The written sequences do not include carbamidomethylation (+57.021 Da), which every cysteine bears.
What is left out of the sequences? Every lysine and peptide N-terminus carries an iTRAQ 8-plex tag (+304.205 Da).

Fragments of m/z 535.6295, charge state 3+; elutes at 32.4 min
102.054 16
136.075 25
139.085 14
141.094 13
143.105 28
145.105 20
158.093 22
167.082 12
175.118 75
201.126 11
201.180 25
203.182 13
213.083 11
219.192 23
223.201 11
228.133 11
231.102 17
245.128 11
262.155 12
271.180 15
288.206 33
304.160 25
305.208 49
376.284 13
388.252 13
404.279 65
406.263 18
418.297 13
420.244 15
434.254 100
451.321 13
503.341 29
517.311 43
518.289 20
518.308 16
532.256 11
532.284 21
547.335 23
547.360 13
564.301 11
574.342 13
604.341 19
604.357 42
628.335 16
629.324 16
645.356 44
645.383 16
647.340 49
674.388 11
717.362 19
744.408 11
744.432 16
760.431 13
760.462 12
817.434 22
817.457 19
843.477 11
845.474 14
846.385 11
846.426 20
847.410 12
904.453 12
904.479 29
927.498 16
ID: ELGPSGIETELR, probability 0.99
Formula: C62[13C]7H117N18[15N]O24
Theoretical neutral mass: 1603.8724 Da
Matched intensity: 36%
Bond coverage: 10 of 11
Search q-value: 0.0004
Precursor neutral mass: 1603.867 Da
Order not shown by the fragments: T9-E10
Fragment assignments: 434.25 b1, 175.12 y1, 647.34 y5, 604.36 b3, 288.21 y2, 904.48 y8, 547.34 b2, 158.09 y1-NH3, 817.43 y7, 518.29 y4, 406.26 a1, 629.32 y5-H2O, 102.05 Imm-E, 271.18 y2-NH3, 845.47 b6, 760.43 y6

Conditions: The specimen is from Felis catus. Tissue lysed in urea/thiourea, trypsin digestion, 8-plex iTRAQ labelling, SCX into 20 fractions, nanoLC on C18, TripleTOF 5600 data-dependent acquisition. Sample conditions: time: 7 days post-infection. Protein cleavage by trypsin. Data were collected on TripleTOF 5600.